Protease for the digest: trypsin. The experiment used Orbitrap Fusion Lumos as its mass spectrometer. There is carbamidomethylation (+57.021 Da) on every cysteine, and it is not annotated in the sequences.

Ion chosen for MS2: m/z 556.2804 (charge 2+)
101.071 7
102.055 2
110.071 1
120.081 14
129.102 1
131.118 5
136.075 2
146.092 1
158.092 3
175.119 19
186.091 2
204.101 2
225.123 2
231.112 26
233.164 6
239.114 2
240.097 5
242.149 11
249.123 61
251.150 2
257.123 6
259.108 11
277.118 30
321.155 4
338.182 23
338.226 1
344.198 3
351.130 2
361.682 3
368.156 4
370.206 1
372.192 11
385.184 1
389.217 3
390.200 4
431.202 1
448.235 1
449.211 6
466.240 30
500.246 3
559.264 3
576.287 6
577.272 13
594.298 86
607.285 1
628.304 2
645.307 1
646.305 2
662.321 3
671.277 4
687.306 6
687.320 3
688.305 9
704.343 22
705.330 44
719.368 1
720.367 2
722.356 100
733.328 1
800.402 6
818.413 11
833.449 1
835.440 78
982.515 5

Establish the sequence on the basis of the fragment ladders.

Taking the precursor at m/z 556.2804 with its charge of 2+, we get a neutral mass of 1110.546 Da.

The y series goes from the C-terminus, and its starting value is water plus a proton (19.018):
y1 175.119: +156.101 = R
y2 338.182: +163.063 = Y
y3 466.240: +128.058 = Q
y4 594.298: +128.058 = Q
y5 722.356: +128.058 = Q
y6 835.440: +113.084 = L/I
y7 982.515: +147.075 = F
Step from the final y ion to the whole peptide (MH+): 129.04 = E

Reading the b ions from the N-terminus, with a proton (1.007) as the start:
b2 277.118: +276.111 = possibly E + F
b3 390.200: +113.082 = L/I

The peptide EFLQQQYR is the match, with a theoretical mass of 1110.546 Da. Telling L from I takes more than these masses.

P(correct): 99%
Peak assignments:
| m/z | ion |
|---|---|
| 175.119 | y1 |
| 338.182 | y2 |
| 466.240 | y3 |
| 594.298 | y4 |
| 722.356 | y5 |
| 361.682 | y5²⁺ |
| 835.440 | y6 |
| 982.515 | y7 |
| 277.118 | b2 |
| 390.200 | b3 |
| 158.092 | y1-NH3 |
| 321.155 | y2-NH3 |
| 449.211 | y3-NH3 |
| 576.287 | y4-H2O |
| 577.272 | y4-NH3 |
| 705.330 | y5-NH3 |
| 818.413 | y6-NH3 |
| 259.108 | b2-H2O |
| 372.192 | b3-H2O |
| 500.246 | b4-H2O |
| 628.304 | b5-H2O |
| 102.055 | a1 |
| 249.123 | a2 |
| 242.149 | int LQ |
| 257.123 | int QQ |
| 370.206 | int LQQ |
| 385.184 | int QQQ |
| 389.217 | int FLQ |
| 101.071 | imm(Q) |
| 120.081 | imm(F) |
| 136.075 | imm(Y) |